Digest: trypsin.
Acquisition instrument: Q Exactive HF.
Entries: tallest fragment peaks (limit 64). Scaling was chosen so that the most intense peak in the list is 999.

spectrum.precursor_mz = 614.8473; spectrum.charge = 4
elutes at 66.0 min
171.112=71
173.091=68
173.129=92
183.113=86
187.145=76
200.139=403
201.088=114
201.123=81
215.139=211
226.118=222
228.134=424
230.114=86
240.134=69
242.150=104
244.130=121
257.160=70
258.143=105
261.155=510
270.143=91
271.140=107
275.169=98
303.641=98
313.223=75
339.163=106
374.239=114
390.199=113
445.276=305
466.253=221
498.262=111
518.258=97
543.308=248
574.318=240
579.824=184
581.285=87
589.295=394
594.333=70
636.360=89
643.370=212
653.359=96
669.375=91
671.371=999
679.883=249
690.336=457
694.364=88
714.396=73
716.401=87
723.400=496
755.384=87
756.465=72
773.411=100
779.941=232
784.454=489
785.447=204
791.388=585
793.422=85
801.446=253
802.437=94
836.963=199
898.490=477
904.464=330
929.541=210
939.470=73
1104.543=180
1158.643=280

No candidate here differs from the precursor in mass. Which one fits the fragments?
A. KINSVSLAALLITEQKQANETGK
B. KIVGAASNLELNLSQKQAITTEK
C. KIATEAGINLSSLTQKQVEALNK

KIATEAGINLSSLTQKQVEALNK, labeled C. Count of matched b and y ions: 0 for A, 0 for B and 17 for C.

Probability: 99%
Peak identities: 171.112 GI internal, 173.091 AT internal, 173.129 LS-CO internal, 183.113 LS-H2O internal, 187.145 LT-CO internal, 200.139 IN-CO internal, 201.088 EA internal, 201.123 LS internal, 215.139 LT internal, 228.134 IN internal, 230.114 TQ internal, 242.150 AGI internal, 244.130 y2-NH3, 257.160 QK internal, 261.155 y2, 313.223 b3, 374.239 y3, 445.276 y4, 543.308 b5, 574.318 y5, 579.824 y10^2, 653.359 b7-H2O, 671.371 b7, 679.883 y12^2, 714.396 y13-H2O^2, 723.400 y13^2, 779.941 y14^2, 784.454 b8, 801.446 y7, 836.963 y15^2, 898.490 b9, 929.541 y8, 1158.643 y10